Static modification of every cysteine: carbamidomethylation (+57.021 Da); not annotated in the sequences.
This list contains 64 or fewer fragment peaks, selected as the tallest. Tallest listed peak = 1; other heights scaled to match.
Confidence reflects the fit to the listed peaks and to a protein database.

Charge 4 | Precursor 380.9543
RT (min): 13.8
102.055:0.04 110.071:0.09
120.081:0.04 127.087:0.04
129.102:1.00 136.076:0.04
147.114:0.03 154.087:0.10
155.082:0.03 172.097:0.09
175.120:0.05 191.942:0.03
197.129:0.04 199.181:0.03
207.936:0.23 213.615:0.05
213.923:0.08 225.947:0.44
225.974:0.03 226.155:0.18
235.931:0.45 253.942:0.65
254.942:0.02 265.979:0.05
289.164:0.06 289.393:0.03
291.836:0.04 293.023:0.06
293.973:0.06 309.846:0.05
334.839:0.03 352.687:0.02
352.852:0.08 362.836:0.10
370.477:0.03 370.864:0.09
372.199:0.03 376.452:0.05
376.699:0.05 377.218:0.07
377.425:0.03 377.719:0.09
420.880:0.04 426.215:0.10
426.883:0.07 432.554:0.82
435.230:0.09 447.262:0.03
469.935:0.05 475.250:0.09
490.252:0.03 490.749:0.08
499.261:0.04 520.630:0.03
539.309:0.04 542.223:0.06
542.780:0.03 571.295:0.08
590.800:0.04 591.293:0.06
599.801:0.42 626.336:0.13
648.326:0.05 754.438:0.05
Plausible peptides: {"PKPGGSQDKSLHNR": "99%"}
Calculated mass: 1519.7855 Da
Intensity explained: 39%
Cleavages seen: 13 of 13
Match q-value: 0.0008
Taxon: Homo sapiens
Precursor neutral mass: 1519.788 Da
Fragment ions: 432.554: y12+++; 599.801: y11++; 226.155: b2; 626.336: y5; 426.215: y3; 377.719: y6++; 475.250: y13+++; 435.230: y7++; 110.071: immonium H; 571.295: y10++; 490.749: y8-NH3++; 591.293: y11-NH3++; 542.223: PGGSQD internal; 289.164: y2; 376.699: p-NH3++++; 376.452: p-H2O++++; 213.615: y3++; 175.120: y1; 648.326: y12++; 754.438: y6; 539.309: y4; 499.261: y8++; 590.800: y11-H2O++; 542.780: y9++; 490.252: y8-H2O++

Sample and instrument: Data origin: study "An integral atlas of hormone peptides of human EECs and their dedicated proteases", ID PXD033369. In terms of species, the sample is from Homo sapiens. Lysates: urea lysis, methanol/chloroform peptide extraction; supernatants acidified. Reduction/alkylation, Oasis HLB SPE. Nano-LC C18 (Poroshell 50 cm), 95 min gradient, Orbitrap Exploris 480 DDA, stepped HCD. Measurement was carried out with no protease digestion. Instrument for these spectra: Orbitrap Exploris 480.